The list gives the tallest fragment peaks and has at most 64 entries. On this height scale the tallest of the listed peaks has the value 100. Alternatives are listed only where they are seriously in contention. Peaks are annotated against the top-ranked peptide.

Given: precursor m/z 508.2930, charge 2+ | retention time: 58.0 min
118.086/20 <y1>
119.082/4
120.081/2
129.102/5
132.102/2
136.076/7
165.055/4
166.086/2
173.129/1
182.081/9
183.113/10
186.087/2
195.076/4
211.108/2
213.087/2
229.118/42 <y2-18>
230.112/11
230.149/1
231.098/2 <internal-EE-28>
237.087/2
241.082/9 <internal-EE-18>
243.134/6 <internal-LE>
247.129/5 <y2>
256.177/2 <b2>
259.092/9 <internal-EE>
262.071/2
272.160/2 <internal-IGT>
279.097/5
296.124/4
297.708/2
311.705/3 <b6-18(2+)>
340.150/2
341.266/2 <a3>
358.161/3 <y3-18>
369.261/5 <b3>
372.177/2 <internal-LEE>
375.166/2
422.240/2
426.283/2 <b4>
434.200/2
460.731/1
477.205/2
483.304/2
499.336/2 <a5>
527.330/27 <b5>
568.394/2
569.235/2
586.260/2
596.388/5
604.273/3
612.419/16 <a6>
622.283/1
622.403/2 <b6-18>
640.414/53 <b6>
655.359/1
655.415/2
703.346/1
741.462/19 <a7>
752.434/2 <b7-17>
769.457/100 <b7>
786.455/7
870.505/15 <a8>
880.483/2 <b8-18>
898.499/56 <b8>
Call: RVIGTLEEV
Probability correct: 99%
Competing matches: none close
Theoretical neutral mass: 1014.5710 Da
Error: +0.5 ppm
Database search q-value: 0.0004
Protein match: Ran GTPase-activating protein 1 (RANGAP1, P46060)
Residues the ladder does not order: R1-V2

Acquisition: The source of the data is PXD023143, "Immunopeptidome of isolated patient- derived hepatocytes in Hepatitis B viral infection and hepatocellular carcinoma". Derived from Homo sapiens. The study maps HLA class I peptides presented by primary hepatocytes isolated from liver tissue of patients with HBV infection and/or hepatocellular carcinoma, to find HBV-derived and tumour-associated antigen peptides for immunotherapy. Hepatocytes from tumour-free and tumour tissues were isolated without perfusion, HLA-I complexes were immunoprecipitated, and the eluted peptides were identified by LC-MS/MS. Conditions of this sample: extract: HLA-I bound peptides (immunoprecipitation). No protease digestion was performed before the peptides were measured. Instrument used: Orbitrap Fusion Lumos. Fragmentation used: HCD.